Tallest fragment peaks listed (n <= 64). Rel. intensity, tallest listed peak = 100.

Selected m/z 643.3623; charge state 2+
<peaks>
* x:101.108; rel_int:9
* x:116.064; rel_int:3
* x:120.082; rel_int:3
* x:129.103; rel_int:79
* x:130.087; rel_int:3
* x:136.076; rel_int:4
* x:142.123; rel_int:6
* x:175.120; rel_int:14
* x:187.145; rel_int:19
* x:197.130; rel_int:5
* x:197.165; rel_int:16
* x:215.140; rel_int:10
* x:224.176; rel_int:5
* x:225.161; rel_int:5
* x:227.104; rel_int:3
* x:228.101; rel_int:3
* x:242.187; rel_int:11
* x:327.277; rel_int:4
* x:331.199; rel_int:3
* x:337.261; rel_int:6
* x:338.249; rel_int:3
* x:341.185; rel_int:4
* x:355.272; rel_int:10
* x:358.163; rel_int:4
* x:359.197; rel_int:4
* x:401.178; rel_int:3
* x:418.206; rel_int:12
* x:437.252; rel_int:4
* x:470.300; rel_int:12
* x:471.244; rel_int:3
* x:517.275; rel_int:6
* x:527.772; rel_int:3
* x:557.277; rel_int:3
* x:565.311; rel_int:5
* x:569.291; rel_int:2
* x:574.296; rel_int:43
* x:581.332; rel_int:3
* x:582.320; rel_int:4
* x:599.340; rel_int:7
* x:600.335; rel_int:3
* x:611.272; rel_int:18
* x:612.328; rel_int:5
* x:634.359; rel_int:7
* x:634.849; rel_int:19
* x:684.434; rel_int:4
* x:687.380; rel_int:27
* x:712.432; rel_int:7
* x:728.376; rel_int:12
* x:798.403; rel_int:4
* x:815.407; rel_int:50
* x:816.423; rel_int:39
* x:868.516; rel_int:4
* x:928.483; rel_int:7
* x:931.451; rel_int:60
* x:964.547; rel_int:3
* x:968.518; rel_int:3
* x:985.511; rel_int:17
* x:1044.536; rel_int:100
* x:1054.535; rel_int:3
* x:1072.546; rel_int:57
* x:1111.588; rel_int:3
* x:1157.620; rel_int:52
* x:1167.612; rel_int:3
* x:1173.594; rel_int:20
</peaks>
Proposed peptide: LLKDEEAAAVAR
Estimated probability: 70%
Precursor neutral mass: 1284.710 Da
Peak labels:
931.451,y9
816.423,y8
687.380,y7
634.849,precursor-17^2+
175.120,y1
728.376,b6
470.300,b4
355.272,b3
101.108,K immonium
599.340,b5
634.359,precursor-18^2+
337.261,b3-18
582.320,b5-17
798.403,y8-18
327.277,a3
471.244,b9^2+
581.332,b5-18
1111.588,b11
338.249,b3-17

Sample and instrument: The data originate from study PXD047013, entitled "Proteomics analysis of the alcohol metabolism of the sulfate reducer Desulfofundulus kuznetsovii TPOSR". Sample organism: Desulfofundulus sp. TPOSR. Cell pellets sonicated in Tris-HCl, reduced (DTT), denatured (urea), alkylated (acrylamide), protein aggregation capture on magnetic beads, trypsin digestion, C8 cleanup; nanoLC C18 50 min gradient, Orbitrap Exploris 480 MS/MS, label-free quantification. Conditions of this sample: strain: TPOSR (DSM 110707); genome: GCF_011393055.1; material: cells; treatment: lactate (20 mM) as electron donor; time: mid-exponential phase. Digestion was done with trypsin. The peptide ions were fragmented by HCD; the mass spectrometer was Orbitrap Exploris 480.